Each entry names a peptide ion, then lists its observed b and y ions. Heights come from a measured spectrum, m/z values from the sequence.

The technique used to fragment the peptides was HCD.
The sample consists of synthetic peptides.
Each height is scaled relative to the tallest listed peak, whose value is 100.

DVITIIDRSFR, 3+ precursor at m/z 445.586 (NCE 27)
{"mz": 560.8273, "i": 100} [y9++]
{"mz": 504.2853, "i": 48} [y8++]
{"mz": 453.7614, "i": 8} [y7++]
{"mz": 397.2194, "i": 3} [y6++]
{"mz": 283.1639, "i": 6} [y4++]
{"mz": 215.1026, "i": 10} [b2]
{"mz": 175.1190, "i": 2} [y1]

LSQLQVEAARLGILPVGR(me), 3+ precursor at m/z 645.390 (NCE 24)
{"mz": 911.0389, "i": 25} [y17++]
{"mz": 867.5229, "i": 29} [y16++]
{"mz": 803.4936, "i": 77} [y15++]
{"mz": 798.4356, "i": 2} [b7]
{"mz": 746.9515, "i": 100} [y14++]
{"mz": 725.4669, "i": 3} [y7]
{"mz": 690.4039, "i": 6} [b13++]
{"mz": 682.9222, "i": 65} [y13++]
{"mz": 669.3930, "i": 5} [b6]
{"mz": 633.3881, "i": 56} [y12++]
{"mz": 570.3246, "i": 8} [b5]
{"mz": 568.8668, "i": 17} [y11++]
{"mz": 555.3613, "i": 5} [y5]
{"mz": 548.8091, "i": 2} [b10++]
{"mz": 533.3482, "i": 8} [y10++]
{"mz": 497.8297, "i": 5} [y9++]
{"mz": 442.2773, "i": 22} [y4]
{"mz": 329.1819, "i": 18} [b3]
{"mz": 201.1234, "i": 10} [b2]

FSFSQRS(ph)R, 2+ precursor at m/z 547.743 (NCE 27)
{"mz": 947.4095, "i": 19} [y7]
{"mz": 920.3662, "i": 17} [b7]
{"mz": 860.3774, "i": 49} [y6]
{"mz": 753.3679, "i": 19} [b6]
{"mz": 713.3090, "i": 59} [y5]
{"mz": 626.2770, "i": 18} [y4]
{"mz": 474.2084, "i": 70} [y7++]
{"mz": 430.6924, "i": 75} [y6++]
{"mz": 357.1581, "i": 28} [y5++]
{"mz": 235.1077, "i": 100} [b2]
{"mz": 175.1190, "i": 60} [y1]

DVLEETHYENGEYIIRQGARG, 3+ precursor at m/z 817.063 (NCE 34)
{"mz": 1118.0431, "i": 18} [y19++]
{"mz": 1061.5011, "i": 53} [y18++]
{"mz": 996.9797, "i": 39} [y17++]
{"mz": 932.4584, "i": 60} [y16++]
{"mz": 881.9346, "i": 74} [y15++]
{"mz": 813.4052, "i": 100} [y14++]
{"mz": 731.8735, "i": 51} [y13++]
{"mz": 667.3522, "i": 33} [y12++]
{"mz": 610.3307, "i": 14} [y11++]
{"mz": 517.2987, "i": 15} [y9++]
{"mz": 488.2576, "i": 9} [y5]
{"mz": 457.2293, "i": 11} [b4]
{"mz": 360.1990, "i": 8} [y4]
{"mz": 328.1867, "i": 23} [b3]
{"mz": 215.1026, "i": 71} [b2]

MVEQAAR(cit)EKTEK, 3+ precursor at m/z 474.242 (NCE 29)
{"mz": 933.5000, "i": 14} [y8]
{"mz": 862.4629, "i": 15} [y7]
{"mz": 791.4258, "i": 9} [y6]
{"mz": 645.3384, "i": 49} [y11++]
{"mz": 637.8059, "i": 3} [b11++]
{"mz": 634.3406, "i": 29} [y5]
{"mz": 595.8042, "i": 100} [y10++]
{"mz": 531.2829, "i": 20} [y9++]
{"mz": 505.2980, "i": 5} [y4]
{"mz": 467.2536, "i": 19} [y8++]
{"mz": 431.7351, "i": 4} [y7++]
{"mz": 396.2165, "i": 3} [y6++]
{"mz": 377.2031, "i": 13} [y3]
{"mz": 360.1588, "i": 3} [b3]
{"mz": 276.1554, "i": 10} [y2]
{"mz": 231.1162, "i": 51} [b2]
{"mz": 147.1128, "i": 20} [y1]

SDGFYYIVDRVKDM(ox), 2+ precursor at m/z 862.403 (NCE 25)
{"mz": 1317.6508, "i": 33} [y10]
{"mz": 1315.6317, "i": 33} [b11]
{"mz": 1154.5874, "i": 67} [y9]
{"mz": 991.5241, "i": 50} [y8]
{"mz": 878.4400, "i": 100} [y7]
{"mz": 779.8804, "i": 50} [b13++]
{"mz": 779.3716, "i": 50} [y6]
{"mz": 761.3740, "i": 100} [y12++]
{"mz": 664.3447, "i": 33} [y5]
{"mz": 659.3290, "i": 17} [y10++]
{"mz": 570.2195, "i": 17} [b5]
{"mz": 409.1751, "i": 33} [y3]
{"mz": 407.1561, "i": 33} [b4]
{"mz": 281.0802, "i": 33} [y2]
{"mz": 260.0877, "i": 33} [b3]

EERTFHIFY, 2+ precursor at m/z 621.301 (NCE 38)
{"mz": 913.4526, "i": 5} [b7]
{"mz": 800.3686, "i": 100} [b6]
{"mz": 663.3097, "i": 64} [b5]
{"mz": 516.2413, "i": 8} [b4]
{"mz": 457.2299, "i": 4} [b7++]
{"mz": 415.1936, "i": 6} [b3]
{"mz": 400.6879, "i": 63} [b6++]
{"mz": 329.1496, "i": 19} [y2]
{"mz": 182.0812, "i": 11} [y1]

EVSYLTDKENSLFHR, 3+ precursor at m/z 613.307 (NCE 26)
{"mz": 1246.6174, "i": 1} [y10]
{"mz": 1145.5698, "i": 1} [y9]
{"mz": 1030.5428, "i": 2} [y8]
{"mz": 902.4479, "i": 5} [y7]
{"mz": 854.9363, "i": 2} [y14++]
{"mz": 805.4021, "i": 100} [y13++]
{"mz": 773.4053, "i": 5} [y6]
{"mz": 761.8860, "i": 21} [y12++]
{"mz": 680.3544, "i": 54} [y11++]
{"mz": 659.3624, "i": 4} [y5]
{"mz": 623.8124, "i": 53} [y10++]
{"mz": 573.2885, "i": 11} [y9++]
{"mz": 572.3303, "i": 4} [y4]
{"mz": 515.7751, "i": 7} [y8++]
{"mz": 459.2463, "i": 17} [y3]
{"mz": 387.2063, "i": 1} [y6++]
{"mz": 330.1848, "i": 2} [y5++]
{"mz": 316.1503, "i": 2} [b3]
{"mz": 312.1779, "i": 4} [y2]
{"mz": 286.6688, "i": 1} [y4++]
{"mz": 230.1268, "i": 2} [y3++]
{"mz": 229.1183, "i": 13} [b2]
{"mz": 175.1190, "i": 5} [y1]

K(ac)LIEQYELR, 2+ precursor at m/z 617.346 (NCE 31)
{"mz": 1063.5782, "i": 22} [y8]
{"mz": 950.4942, "i": 100} [y7]
{"mz": 837.4101, "i": 55} [y6]
{"mz": 708.3675, "i": 19} [y5]
{"mz": 580.3090, "i": 10} [y4]
{"mz": 526.3235, "i": 2} [b4]
{"mz": 417.2456, "i": 4} [y3]
{"mz": 397.2809, "i": 14} [b3]
{"mz": 288.2030, "i": 10} [y2]
{"mz": 284.1969, "i": 36} [b2]
{"mz": 175.1190, "i": 6} [y1]